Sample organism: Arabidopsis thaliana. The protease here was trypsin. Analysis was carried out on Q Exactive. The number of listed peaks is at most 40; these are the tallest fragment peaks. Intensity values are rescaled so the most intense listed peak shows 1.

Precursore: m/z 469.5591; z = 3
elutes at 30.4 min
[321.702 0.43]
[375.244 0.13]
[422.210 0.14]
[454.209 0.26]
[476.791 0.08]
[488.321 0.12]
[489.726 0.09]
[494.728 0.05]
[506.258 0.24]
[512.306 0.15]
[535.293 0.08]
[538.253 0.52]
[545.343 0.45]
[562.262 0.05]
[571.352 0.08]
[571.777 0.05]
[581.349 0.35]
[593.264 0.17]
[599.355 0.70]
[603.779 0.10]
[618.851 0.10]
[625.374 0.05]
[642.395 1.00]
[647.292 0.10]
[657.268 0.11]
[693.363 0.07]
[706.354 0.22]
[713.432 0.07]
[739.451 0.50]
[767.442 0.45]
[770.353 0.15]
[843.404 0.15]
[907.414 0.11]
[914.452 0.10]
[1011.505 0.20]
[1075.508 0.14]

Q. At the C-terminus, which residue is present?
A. The residue is arginine (R).

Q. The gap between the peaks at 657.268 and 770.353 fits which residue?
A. Gap 113.085: leucine or isoleucine (L/I), residue mass 113.084.

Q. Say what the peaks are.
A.
* 657.268 = y5
* 770.353 = y6
* 907.414 = y7
* 454.209 = y7++
* 489.726 = y8++
* 1075.508 = y9
* 538.253 = y9++
* 603.779 = y10++
* 647.292 = y11++
* 706.354 = y6-CH4SO
* 422.210 = y7-CH4SO++
* 914.452 = y8-CH4SO
* 1011.505 = y9-CH4SO
* 506.258 = y9-CH4SO++
* 571.777 = y10-CH4SO++

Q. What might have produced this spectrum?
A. ISMPAHLM(+15.99)YDGR (99%)